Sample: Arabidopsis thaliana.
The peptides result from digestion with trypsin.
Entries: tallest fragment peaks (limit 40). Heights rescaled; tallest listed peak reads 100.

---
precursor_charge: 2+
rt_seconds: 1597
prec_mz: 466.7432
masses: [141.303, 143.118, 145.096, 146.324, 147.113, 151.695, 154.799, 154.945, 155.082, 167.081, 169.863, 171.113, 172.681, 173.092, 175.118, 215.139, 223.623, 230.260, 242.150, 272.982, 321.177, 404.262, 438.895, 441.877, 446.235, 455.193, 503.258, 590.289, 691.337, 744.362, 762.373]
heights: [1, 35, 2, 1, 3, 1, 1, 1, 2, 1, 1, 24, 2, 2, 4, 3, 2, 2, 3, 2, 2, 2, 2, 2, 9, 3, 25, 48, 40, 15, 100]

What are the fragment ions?
y1 175.118; y4 446.235; y5 503.258; y6 590.289; y7 691.337; y8 762.373; b2 171.113; b3 242.150; y8-H2O 744.362; a2 143.118; internal AT-CO 145.096; internal GP 155.082; internal AT 173.092

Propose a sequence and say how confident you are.
AVATSGPSSR
Assignment confidence: almost certain

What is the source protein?
Low temperature viability protein (C24_LOCUS15236, A0A5S9XJE9), residues 493 to 502 (not unique: other genes encoding it, 4).

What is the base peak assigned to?
Peak m/z 762.373 -> y8: the last 8 residues (ATSGPSSR), charge 1+.